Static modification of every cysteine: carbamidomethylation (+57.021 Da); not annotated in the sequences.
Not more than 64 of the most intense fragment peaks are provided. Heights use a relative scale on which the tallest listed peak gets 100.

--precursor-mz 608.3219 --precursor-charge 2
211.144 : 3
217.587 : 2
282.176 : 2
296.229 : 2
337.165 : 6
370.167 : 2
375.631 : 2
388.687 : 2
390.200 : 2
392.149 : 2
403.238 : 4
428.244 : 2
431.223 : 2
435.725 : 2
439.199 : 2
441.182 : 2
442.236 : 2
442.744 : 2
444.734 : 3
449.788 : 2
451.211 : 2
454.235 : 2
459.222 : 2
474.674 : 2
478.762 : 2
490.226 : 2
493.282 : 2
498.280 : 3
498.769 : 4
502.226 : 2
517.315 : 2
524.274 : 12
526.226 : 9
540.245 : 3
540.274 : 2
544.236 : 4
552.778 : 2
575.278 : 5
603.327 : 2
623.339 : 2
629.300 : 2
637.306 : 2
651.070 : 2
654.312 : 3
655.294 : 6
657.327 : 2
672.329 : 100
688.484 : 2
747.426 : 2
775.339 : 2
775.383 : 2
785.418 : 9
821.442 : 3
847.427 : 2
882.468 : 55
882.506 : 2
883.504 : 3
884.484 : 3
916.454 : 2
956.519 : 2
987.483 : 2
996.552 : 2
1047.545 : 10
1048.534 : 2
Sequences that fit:
* GYIPIPGQQDK, confident
Modifications: none; Chemical formula: C55H86N14O17; Matched intensity: 60%; Bonds covered: 6 of 10; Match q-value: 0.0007; Species: Homo sapiens
Peak assignments: 211.14: internal IP | 390.20: y_3 | 431.22: b_4 | 498.28: y_9++ | 526.23: internal PGQQD | 575.28: y_5 | 654.31: y_6-H2O | 655.29: y_6-NH3 | 672.33: y_6 | 785.42: y_7 | 882.47: y_8

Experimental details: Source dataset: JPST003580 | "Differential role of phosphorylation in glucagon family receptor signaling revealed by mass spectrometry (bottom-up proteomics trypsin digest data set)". Sample: Homo sapiens. Sample conditions: strain: FreeStyle 293-F; material: cells; treatment: glucagon (1-29); dose: 1 µM; time: 10 min. Protein cleavage by trypsin.